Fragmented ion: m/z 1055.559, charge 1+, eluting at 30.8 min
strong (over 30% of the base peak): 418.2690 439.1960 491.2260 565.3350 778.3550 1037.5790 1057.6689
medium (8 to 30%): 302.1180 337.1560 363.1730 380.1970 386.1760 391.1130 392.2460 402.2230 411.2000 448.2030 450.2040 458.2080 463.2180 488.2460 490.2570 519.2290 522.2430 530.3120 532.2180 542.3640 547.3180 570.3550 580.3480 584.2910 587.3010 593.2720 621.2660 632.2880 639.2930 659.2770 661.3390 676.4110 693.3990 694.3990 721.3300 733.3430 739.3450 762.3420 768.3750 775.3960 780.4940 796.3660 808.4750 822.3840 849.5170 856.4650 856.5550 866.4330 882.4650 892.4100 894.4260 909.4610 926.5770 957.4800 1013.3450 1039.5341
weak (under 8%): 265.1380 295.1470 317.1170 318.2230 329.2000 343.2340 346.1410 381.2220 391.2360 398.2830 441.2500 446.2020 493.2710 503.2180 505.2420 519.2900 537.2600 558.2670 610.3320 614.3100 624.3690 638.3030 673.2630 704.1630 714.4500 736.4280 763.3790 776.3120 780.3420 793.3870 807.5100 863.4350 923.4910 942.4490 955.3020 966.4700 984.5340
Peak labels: 418.27 -> y4, 565.34 -> y5 +F, 693.40 -> y6 +Q, 856.47 -> y7 +Y, 984.53 -> y8 +Q, 363.17 -> b3 +AQY, 491.23 -> b4 +Q, 638.30 -> b5 +F, 739.35 -> b6 +T, 796.37 -> b7 +G, 909.46 -> b8 +I, 547.32 -> y5-H2O, 621.27 -> b5-NH3, 721.33 -> b6-H2O, 778.36 -> b7-H2O, 892.41 -> b8-NH3, 768.38 -> a7, 1037.58 -> p-H2O, 439.20 -> int. YQF
Shortlist:
- AQYQFTGIK, probability 99%
Molecular formula: C49H74N12O14 | Source protein: ATP synthase F(0) complex subunit k, mitochondrial (ATP5MK, Q96IX5) | Location: 8-16 | Taxon: Homo sapiens | Residues whose order the peaks leave open: none

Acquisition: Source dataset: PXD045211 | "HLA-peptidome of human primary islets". Species: Homo sapiens. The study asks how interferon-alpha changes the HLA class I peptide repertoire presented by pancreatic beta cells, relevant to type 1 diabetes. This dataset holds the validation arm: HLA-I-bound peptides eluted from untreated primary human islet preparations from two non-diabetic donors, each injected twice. Experimental condition: material: pancreatic islets; clinical group: non-diabetic donor; treatment: none (untreated); extract: HLA class I-bound peptides (W6/32 immunoprecipitation). The peptides went into the measurement without being digested by a protease. Instrument = timsTOF SCP.